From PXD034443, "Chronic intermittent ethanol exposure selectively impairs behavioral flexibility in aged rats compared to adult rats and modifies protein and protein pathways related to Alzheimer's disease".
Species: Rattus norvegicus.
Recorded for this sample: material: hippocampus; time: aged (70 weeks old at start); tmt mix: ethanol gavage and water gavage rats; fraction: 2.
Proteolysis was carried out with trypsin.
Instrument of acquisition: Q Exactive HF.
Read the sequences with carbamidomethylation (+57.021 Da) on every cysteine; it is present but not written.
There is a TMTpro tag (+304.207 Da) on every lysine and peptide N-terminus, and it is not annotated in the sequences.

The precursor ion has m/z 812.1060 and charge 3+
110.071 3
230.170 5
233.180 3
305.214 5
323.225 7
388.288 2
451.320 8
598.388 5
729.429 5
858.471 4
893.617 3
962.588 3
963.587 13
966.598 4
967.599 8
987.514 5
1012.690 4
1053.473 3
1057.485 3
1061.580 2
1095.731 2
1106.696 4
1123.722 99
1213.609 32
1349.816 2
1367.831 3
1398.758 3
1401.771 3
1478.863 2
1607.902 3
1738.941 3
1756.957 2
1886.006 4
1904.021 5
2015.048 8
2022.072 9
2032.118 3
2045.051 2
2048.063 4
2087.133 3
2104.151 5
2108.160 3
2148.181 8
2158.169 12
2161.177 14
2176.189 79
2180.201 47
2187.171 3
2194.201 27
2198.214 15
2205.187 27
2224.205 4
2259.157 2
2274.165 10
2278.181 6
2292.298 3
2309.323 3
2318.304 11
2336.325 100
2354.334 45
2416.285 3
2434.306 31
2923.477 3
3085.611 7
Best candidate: KRFT[Phospho]PEEEMFK (confidence 98%)
Molecular formula: C89[13C]21H176N19[15N]6O31PS
Calculated mass: 2433.2949 Da
Mass error: +0.5 ppm
Backbone bonds with an ion: 7 of 10
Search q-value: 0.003
Neutral mass: 2433.296 Da
Fragment ions: 305.21 is whole tag; 451.32 is y1; 598.39 is y2; 729.43 is y3; 858.47 is y4; 893.62 is b2; 987.51 is y5; 1012.69 is a3; 1123.72 is b4-H3PO4; 1213.61 is y7; 1349.82 is b6-H3PO4; 1478.86 is b7-H3PO4; 1607.90 is b8-H3PO4; 1738.94 is b9-H3PO4; 1886.01 is b10-H3PO4; 2434.31 is precursor